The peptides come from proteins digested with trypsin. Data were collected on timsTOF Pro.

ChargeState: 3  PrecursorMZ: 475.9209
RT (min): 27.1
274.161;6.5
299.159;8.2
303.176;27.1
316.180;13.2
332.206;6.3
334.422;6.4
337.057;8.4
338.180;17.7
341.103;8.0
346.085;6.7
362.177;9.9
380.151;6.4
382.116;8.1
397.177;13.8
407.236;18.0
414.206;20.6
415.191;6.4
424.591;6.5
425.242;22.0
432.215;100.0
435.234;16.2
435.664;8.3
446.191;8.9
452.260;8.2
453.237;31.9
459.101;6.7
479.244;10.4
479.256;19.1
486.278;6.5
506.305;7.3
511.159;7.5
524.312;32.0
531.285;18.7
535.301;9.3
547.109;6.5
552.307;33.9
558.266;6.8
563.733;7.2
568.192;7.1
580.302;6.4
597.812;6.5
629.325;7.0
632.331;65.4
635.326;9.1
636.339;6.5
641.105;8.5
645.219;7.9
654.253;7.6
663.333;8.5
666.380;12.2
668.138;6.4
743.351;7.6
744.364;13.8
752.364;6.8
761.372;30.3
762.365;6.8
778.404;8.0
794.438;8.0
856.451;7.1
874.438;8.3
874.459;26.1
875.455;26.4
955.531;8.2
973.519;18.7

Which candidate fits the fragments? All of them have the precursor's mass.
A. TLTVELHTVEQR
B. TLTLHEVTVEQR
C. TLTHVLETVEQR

C. Matched ions (b and y): 5 for A, 5 for B and 10 for C.

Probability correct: 99%
Annotated peaks:
ion	m/z
y2	303.18
y3	432.22
y4	531.29
y5	632.33
y6	761.37
y7	874.46
y8	973.52
b3	316.18
b4	453.24
b5	552.31
b7	794.44
y3-H2O	414.21
y3-NH3	415.19
y6-H2O	743.35
y6-NH3	744.36
y7-H2O	856.45
y8-H2O	955.53
y10-NH3^2+	597.81
b4-H2O	435.23
a5	524.31
THV internal	338.18
HVLE internal	479.26
y7 isotope	875.46